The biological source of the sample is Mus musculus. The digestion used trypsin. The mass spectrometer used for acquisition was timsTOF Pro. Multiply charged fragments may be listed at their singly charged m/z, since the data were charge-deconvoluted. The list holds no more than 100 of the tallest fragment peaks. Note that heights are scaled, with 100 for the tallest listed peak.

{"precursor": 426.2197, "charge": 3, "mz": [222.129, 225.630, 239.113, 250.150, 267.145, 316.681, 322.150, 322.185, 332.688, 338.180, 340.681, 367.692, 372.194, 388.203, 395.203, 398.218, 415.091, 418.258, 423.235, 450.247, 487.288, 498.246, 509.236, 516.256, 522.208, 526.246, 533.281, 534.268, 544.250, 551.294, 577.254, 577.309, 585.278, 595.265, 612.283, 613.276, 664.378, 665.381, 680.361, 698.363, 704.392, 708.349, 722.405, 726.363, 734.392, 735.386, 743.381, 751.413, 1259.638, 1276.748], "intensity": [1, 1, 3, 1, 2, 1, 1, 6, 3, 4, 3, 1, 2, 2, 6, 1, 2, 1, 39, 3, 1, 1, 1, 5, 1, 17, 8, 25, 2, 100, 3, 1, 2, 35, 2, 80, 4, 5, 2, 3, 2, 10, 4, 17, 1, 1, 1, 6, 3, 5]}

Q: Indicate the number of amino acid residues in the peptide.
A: 11 amino acid residues.

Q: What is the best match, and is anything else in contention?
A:
1) THVGMSIQTFR, confident

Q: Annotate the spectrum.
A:
y2: 322.185
y3: 423.235
y4: 551.294
y5: 664.378
y5^2+: 332.688
y6: 751.413
b2: 239.113
b3: 338.180
b4: 395.203
b5: 526.246
b6: 613.276
b7: 726.363
y4-H2O: 533.281
y4-NH3: 534.268
y4-H2O^2+: 267.145
y6-NH3: 734.392
y6-NH3^2+: 367.692
b6-H2O: 595.265
b7-H2O: 708.349
a5: 498.246
a6: 585.278
a7: 698.363

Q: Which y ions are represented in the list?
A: y2, y3, y4, y5 and y6.

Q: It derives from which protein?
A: Cytosolic 10-formyltetrahydrofolate dehydrogenase (Aldh1l1, Q8R0Y6), residues 521 to 531.

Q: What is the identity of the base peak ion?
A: Identity of m/z 551.294: y4 - the last 4 residues (QTFR), charge 1+.

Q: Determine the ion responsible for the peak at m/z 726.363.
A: Ion b7 is the peak at m/z 726.363: the first 7 residues (THVGMSI), charge 1+.